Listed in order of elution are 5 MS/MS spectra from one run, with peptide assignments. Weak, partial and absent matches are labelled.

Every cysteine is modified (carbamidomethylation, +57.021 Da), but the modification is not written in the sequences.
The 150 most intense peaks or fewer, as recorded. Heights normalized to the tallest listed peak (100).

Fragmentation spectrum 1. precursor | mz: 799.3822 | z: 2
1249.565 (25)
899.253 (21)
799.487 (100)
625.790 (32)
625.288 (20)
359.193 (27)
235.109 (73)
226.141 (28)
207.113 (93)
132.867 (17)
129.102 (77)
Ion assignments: y3 +PDK (359.193), y11 (1249.565), y11^2 (625.288), b2 +AY (235.109), y1-H2O (129.102), a2 (207.113), y11^2 13C (625.790)
Top hit: AYIPSEQTAYNPDK at M+1
Conf.: uncertain, 60%
Could also be: anything else, uncertain, 40%
Precursor neutral mass: 1596.750 Da (M+1 peak)

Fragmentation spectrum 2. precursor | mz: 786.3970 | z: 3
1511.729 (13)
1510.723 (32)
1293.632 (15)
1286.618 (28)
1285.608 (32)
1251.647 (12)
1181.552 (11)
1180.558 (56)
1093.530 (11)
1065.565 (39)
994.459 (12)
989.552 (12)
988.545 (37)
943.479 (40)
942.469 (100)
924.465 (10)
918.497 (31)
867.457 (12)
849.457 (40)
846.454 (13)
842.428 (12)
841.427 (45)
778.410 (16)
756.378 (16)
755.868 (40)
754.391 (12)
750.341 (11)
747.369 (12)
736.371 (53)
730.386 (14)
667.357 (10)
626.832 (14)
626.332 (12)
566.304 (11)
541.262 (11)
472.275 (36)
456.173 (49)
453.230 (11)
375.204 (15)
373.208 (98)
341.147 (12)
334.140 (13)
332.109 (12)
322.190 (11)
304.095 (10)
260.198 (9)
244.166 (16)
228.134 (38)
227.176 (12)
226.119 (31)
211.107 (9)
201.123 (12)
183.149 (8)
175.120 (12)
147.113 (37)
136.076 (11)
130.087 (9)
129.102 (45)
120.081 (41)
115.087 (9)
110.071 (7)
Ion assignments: y1 +R (175.120), y2 +F (322.190), y3 +M (453.230), y4 +L (566.304), y5 +T (667.357), y6 +S (754.391), y7 +S (841.427), y8 +T (942.469), y11 +DDI (1285.608), y13 +PQ (1510.723), y13^2 (755.868), b2 +VQ (228.134), b3 +F (375.204), b7 (846.454), y6-H2O (736.371), y8-H2O (924.465), b2-NH3 (211.107), internal PQD (341.147), internal PQDD (456.173), imm(F) (120.081), y7 13C (842.428), y8 13C (943.479), y11 13C (1286.618), y13 13C (1511.729)
Top hit: VQFMLQVPQDDITSSTLMFR at M+1
Conf.: secure, 99%
Modifications: none
Explained intensity: 46%
Precursor neutral mass: 2356.169 Da (M+1 peak)

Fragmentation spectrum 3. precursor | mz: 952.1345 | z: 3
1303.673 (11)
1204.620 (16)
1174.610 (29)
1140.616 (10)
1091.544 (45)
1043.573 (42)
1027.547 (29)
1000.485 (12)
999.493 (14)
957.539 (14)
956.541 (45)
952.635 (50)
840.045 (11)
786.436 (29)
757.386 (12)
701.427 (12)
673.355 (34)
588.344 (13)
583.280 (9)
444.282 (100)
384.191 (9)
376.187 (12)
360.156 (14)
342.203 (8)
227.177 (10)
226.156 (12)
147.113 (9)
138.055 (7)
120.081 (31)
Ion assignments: y1 +K (147.113), y4 +PSI (444.282), y6 +ND (673.355), y7 +L (786.436), y9 +GL (956.541), y10 +S (1043.573), b10 (757.386), b12 +QN (999.493), b5-H2O (384.191), b8-H2O (583.280), internal LL (227.177), internal PFD (360.156), imm(F) (120.081), y9 13C (957.539)
Top hit: TASAAAGAGVQNPFDFSAM[Oxidation]SGLLNDPSIK at M+1
Conf.: favoured, 80%
Could also be: TASAAAGAGVQNP[Oxidation]FDFSAMSGLLNDPSIK at M+1, outside chance, 5%
Positional isomers that this scan does not fully resolve.
Precursor neutral mass: 2853.382 Da (M+1 peak)

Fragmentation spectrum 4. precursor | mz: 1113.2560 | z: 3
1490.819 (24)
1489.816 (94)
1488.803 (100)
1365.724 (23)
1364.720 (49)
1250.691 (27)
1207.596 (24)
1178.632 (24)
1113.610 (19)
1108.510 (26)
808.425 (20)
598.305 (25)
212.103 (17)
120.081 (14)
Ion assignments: y8 (808.425), y12 (1178.632), y15 +PNV (1488.803), b11 (1250.691), b12 +N (1364.720), internal NP (212.103), imm(F) (120.081), b12 13C (1365.724), y15 13C (1489.816), y15 13C2 (1490.819)
Top hit: KTAELATQFFINPATSQPNVSGLILAGSADFK at M+1
Conf.: uncertain, 60%
Could also be: anything else, uncertain, 40%
Precursor neutral mass: 3336.746 Da (M+1 peak)

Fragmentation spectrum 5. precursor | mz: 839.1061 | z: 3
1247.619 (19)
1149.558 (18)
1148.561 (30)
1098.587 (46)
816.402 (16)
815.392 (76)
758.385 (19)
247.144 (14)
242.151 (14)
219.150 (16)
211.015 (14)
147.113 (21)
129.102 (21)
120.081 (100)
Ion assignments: y1 +K (147.113), y6 (758.385), y7 +G (815.392), y10 +ALV (1098.587), b11 (1148.561), b12 +V (1247.619), y1-H2O (129.102), internal AVA (242.151), imm(F) (120.081), y7 13C (816.402), b11 13C (1149.558)
Top hit: KLSNVDTFADGVAVALVGEYTFAK
Conf.: probable, 90%
Modifications: none
Precursor error: -1.6 ppm
Explained intensity: 90%
Precursor neutral mass: 2514.296 Da

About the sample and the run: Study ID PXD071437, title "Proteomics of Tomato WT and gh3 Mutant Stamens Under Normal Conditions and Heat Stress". Species sampled: Solanum lycopersicum. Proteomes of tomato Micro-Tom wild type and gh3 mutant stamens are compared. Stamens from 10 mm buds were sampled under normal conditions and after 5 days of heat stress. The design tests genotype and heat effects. The sample: strain: Micro-Tom; material: stamens from 10 mm floral buds. Proteins were subjected to digestion with trypsin. MS used: Q Exactive.